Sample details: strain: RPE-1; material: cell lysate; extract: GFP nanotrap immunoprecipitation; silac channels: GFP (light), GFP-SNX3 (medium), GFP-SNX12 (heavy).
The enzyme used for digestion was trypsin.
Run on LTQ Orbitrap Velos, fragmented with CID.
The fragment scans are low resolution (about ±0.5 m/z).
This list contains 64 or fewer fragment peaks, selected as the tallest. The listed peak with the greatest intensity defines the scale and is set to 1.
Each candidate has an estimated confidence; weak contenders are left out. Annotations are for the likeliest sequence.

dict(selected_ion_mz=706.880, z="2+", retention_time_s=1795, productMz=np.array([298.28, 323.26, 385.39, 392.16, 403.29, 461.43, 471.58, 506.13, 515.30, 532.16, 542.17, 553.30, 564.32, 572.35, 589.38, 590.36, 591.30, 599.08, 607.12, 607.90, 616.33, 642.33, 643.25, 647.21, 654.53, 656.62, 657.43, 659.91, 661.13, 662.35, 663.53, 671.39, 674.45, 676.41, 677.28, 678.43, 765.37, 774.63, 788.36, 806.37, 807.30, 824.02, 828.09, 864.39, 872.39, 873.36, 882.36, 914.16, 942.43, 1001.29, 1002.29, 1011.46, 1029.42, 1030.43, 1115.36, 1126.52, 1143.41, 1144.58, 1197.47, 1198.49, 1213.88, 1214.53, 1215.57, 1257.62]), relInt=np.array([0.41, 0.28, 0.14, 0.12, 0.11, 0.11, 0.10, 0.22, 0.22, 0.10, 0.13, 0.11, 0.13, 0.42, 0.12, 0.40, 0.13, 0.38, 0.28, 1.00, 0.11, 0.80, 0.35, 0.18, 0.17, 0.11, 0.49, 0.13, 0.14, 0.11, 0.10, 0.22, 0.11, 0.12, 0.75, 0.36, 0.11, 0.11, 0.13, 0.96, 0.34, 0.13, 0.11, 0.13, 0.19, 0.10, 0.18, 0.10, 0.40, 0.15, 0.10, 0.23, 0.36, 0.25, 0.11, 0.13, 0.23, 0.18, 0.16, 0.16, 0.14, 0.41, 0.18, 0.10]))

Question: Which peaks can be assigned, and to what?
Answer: 607.90 -> y10(2+), 806.37 -> y6, 677.28 -> y5, 657.43 -> y11(2+), 572.35 -> y9(2+), 298.28 -> y2, 1214.53 -> y10, 590.36 -> y4, 942.43 -> y7, 1029.42 -> y8, 678.43 -> y5 13C, 807.30 -> y6 13C, 607.12 -> b6, 1030.43 -> y8 13C, 1143.41 -> y9, 1011.46 -> y8-18, 515.30 -> y8(2+), 1144.58 -> y9 13C, 1215.57 -> y10 13C, 591.30 -> y4 13C, 788.36 -> y6-18, 1126.52 -> y9-17, 589.38 -> b6-18, 1115.36 -> b10

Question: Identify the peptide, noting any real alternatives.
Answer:
1. VVANSK(+8)ESYELR(+10) (prob. 99%)

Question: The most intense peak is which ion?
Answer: Peak m/z 607.90 -> y10(2+): the last 10 residues (ANSKESYELR), charge 2+.

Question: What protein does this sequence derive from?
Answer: Large ribosomal subunit protein eL22 (RPL22, P35268), residues 102 to 113.